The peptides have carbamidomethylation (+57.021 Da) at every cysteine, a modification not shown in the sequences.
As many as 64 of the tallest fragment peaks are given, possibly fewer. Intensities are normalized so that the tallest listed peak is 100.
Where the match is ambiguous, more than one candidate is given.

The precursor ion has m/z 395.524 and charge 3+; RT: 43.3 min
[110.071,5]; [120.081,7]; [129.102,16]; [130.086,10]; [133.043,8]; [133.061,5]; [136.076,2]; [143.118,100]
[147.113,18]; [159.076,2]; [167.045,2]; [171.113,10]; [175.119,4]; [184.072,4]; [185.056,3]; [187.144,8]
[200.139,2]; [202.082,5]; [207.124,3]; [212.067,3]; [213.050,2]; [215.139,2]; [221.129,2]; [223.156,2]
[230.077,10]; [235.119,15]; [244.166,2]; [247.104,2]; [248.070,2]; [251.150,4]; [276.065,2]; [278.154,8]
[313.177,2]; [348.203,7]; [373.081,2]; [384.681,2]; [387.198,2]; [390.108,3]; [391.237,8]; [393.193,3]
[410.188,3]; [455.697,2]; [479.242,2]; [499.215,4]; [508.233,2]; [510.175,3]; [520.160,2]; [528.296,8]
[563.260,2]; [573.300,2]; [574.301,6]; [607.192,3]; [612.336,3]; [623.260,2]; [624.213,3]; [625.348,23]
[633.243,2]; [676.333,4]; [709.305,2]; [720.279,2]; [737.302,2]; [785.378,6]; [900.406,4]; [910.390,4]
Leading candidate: GINDCPHIMK
Estimated confidence: 0.99
Mods: only the fixed ones | Elemental formula: C49H81N15O15S2 | Share of listed intensity explained: 75% | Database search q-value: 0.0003 | Order not shown by the fragments: G1-I2
Annotation:
[110.071,5] (imm. H); [120.081,7] (unknown); [129.102,16] (y(1)-18); [130.086,10] (y(1)-17); [133.043,8] (imm. C(cam)); [133.061,5] (unknown); [136.076,2] (unknown); [143.118,100] (a(2))
[147.113,18] (y(1)); [159.076,2] (unknown); [167.045,2] (unknown); [171.113,10] (b(2)); [175.119,4] (unknown); [184.072,4] (unknown); [185.056,3] (unknown); [187.144,8] (unknown)
[200.139,2] (unknown); [202.082,5] (int. ND-28); [207.124,3] (int. PH-28); [212.067,3] (unknown); [213.050,2] (unknown); [215.139,2] (unknown); [221.129,2] (unknown); [223.156,2] (int. HI-28)
[230.077,10] (int. ND); [235.119,15] (int. PH); [244.166,2] (unknown); [247.104,2] (unknown); [248.070,2] (int. DC-28); [251.150,4] (int. HI); [276.065,2] (int. DC); [278.154,8] (y(2))
[313.177,2] (y(5)^2); [348.203,7] (int. PHI); [373.081,2] (unknown); [384.681,2] (y(6)-17^2); [387.198,2] (unknown); [390.108,3] (int. NDC); [391.237,8] (y(3)); [393.193,3] (y(6)^2)
[410.188,3] (unknown); [455.697,2] (unknown); [479.242,2] (int. PHIM); [499.215,4] (y(8)-17^2); [508.233,2] (int. CPHI); [510.175,3] (int. DCPH); [520.160,2] (unknown); [528.296,8] (y(4))
[563.260,2] (unknown); [573.300,2] (unknown); [574.301,6] (unknown); [607.192,3] (unknown); [612.336,3] (unknown); [623.260,2] (unknown); [624.213,3] (unknown); [625.348,23] (y(5))
[633.243,2] (unknown); [676.333,4] (unknown); [709.305,2] (unknown); [720.279,2] (unknown); [737.302,2] (unknown); [785.378,6] (y(6)); [900.406,4] (y(7)); [910.390,4] (unknown)

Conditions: For digestion, trypsin was used. Spectra were acquired by HCD fragmentation; the instrument was Orbitrap Exploris 480.